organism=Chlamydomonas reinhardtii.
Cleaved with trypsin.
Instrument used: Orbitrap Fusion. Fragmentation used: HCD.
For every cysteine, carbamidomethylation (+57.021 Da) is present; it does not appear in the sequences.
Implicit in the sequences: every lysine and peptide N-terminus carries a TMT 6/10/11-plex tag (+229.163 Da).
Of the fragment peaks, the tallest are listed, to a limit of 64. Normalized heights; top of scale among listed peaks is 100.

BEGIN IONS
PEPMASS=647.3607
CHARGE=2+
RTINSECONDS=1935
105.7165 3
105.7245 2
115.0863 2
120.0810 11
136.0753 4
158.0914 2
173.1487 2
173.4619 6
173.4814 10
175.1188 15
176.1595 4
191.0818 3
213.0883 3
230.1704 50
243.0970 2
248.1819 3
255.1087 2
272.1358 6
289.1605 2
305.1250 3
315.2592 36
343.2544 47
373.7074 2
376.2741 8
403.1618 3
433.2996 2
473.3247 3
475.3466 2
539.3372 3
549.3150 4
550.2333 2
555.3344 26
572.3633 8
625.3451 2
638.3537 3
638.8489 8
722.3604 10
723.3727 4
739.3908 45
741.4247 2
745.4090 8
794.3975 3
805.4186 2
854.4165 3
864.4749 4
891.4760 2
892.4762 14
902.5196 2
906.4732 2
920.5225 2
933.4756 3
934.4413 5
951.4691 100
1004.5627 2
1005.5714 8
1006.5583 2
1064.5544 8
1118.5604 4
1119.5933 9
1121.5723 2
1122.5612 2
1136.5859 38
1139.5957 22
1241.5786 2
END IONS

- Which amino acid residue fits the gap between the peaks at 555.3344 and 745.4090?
  The spacing comes out at 190.0746. That corresponds to tryptophan (W) with oxidation to kynurenine, residue mass 190.0742.

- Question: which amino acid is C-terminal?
  Arginine, written R.

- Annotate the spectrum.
  120.0810 imm(F)
158.0914 y1-NH3
175.1188 y1
213.0883 internal PD
230.1704 whole tag
272.1358 y2-NH3
289.1605 y2
315.2592 a1
343.2544 b1
403.1618 internal PDW(kyn)
549.3150 y4
550.2333 internal PDW(kyn)F
555.3344 b3
638.3537 parent-H2O 2+
638.8489 parent-NH3 2+
722.3604 y5-NH3
739.3908 y5
745.4090 b4
854.4165 y6
892.4762 b5
934.4413 y7-NH3
951.4691 y7

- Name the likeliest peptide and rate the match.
  IPDW(kyn)FLNR
Posterior probability: 0.90

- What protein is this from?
  Small ribosomal subunit protein uS13 (RPS18, P49202), residues 80 to 87; number of other genes with the same peptide: 1.